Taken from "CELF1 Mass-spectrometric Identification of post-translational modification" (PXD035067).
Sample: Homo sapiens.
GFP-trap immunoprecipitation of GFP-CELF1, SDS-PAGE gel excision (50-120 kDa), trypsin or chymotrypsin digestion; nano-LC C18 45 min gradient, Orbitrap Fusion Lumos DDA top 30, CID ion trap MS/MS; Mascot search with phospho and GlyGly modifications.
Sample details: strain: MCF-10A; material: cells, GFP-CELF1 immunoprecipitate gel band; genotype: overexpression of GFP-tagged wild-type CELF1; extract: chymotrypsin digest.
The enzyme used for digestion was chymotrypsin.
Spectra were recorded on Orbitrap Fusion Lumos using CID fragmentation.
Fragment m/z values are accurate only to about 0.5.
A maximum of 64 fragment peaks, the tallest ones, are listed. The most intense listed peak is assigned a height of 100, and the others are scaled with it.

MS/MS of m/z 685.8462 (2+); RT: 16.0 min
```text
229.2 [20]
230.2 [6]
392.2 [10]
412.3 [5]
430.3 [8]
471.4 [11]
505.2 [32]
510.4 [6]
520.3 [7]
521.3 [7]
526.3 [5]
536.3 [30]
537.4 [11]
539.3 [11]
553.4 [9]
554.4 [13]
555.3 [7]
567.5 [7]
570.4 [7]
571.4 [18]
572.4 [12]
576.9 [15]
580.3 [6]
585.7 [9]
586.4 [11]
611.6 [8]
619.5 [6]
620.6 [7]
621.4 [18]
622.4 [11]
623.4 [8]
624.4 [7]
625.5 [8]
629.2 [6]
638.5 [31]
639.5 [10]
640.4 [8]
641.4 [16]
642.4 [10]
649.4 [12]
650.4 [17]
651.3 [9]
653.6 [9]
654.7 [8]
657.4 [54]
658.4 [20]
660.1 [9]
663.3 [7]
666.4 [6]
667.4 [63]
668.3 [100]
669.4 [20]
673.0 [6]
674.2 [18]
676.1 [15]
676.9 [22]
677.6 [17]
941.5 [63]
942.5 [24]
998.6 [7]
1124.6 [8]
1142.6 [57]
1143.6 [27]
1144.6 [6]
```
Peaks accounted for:
y2 +PL 229.2
y9 941.5
y9(2+) 471.4
b4 430.3
b9 998.6
b11 +GS 1142.6
y10-H2O(2+) 526.3
b4-H2O 412.3
b5-NH3 510.4
b6-NH3 567.5
b11-H2O 1124.6
precursor-H2O(2+) 676.9
y9+i 942.5
b11+i 1143.6
First choice: LSTQPGREEGSPL
Confidence in the match: secure
Calculated monoisotopic mass: 1369.6838 Da; Precursor error: -4.3 ppm; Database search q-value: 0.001; Source protein: Amino acid transporter heavy chain SLC3A2 (SLC3A2, P08195); Species: Homo sapiens; Neutral mass: 1369.678 Da